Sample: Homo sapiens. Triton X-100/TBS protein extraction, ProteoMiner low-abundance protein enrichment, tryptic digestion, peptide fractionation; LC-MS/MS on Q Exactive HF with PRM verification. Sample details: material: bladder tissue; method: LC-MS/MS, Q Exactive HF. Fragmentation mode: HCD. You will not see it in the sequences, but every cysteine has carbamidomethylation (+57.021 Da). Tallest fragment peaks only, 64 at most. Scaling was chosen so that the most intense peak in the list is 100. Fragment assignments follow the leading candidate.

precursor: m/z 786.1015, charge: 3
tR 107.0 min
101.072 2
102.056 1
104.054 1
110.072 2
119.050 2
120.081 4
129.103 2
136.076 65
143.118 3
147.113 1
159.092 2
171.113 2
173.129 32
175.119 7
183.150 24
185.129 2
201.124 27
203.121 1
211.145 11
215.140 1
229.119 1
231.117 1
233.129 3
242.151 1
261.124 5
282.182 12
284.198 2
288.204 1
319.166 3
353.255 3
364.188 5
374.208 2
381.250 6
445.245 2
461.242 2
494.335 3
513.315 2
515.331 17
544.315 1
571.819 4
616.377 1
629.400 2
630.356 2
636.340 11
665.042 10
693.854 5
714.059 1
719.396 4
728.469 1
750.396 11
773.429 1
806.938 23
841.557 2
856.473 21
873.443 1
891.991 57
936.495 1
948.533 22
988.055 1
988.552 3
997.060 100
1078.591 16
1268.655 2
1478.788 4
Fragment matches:
101.07: Imm-Q
102.06: Imm-E
136.08: Imm-Y
143.12: int(AV-CO)
171.11: int(AV)
173.13: a2+
175.12: y1+
183.15: int(PI-CO)
185.13: int(IA)
201.12: b2+
211.15: int(PI)
229.12: int(ID)
233.13: int(YP-CO)
242.15: int(QL)
261.12: int(YP)
282.18: int(PIA)
284.20: int(IAV)
288.20: y2+
364.19: b3+
374.21: int(LYP)
381.25: int(PIAV)
445.25: int(YPIA)
461.24: b4+
494.34: int(PIAVL)
515.33: y4+
571.82: y9++
630.36: y5+
636.34: y10++
665.04: y17+++
693.85: y11++
719.40: y18+++
750.40: y12++
806.94: y13++
856.47: y14++
873.44: y7+
891.99: y15++
948.53: y16++
988.06: y17-H2O++
988.55: y17-NH3++
997.06: y17++
1078.59: y18++
Assignment: SLYPIAVLIDELRNEDVQLR (99%)
Chemical formula: C105H174N28O33
Theoretical neutral mass: 2355.2798 Da